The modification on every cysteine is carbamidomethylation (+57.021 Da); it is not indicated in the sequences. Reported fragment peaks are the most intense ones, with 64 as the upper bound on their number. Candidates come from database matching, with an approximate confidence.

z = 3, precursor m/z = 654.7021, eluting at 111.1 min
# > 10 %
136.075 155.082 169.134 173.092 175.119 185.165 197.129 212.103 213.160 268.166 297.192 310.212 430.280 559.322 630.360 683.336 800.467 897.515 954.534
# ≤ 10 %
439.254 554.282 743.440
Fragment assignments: 175.119: y1 | 430.280: y4 | 559.322: y5 | 630.360: y6 | 743.440: y7 | 800.467: y8 | 897.515: y9 | 954.534: y10 | 213.160: b2 | 310.212: b3 | 185.165: a2 | 155.082: int. GP | 169.134: int. PV-CO | 197.129: int. PV | 212.103: int. GPG | 268.166: int. LGP | 439.254: int. PVLE | 554.282: int. PVLED
Candidate peptides:
1. VLPVLEDELGPGIAEALAR [0.99]
Modified residues: none | Calculated mass: 1961.0833 Da | Matched intensity: 90% | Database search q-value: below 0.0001 | Residues whose order the peaks leave open: V1-L2, V4-L9, A16-A18

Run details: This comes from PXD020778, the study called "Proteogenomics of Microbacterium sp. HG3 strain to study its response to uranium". The biological source of the sample is Microbacterium sp. Sample details: strain: HG3. Protease: trypsin. Data acquired on Q Exactive HF.